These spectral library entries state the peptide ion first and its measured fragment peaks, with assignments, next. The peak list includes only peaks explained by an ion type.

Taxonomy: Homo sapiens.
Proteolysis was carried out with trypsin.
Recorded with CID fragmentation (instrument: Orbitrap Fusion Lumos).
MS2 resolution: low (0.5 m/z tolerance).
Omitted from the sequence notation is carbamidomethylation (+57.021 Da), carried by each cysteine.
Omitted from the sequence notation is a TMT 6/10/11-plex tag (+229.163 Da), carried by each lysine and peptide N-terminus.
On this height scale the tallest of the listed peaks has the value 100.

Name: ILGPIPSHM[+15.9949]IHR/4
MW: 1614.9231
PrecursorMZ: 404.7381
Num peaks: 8
298.69 11 y7^3
305.86 38 b4^2
368.81 8 y9^3
447.48 100 y7^2
504.16 2 y8^2
513.33 17 b3
514.33 8 b3 13C
610.34 3 b4
Probability: 99%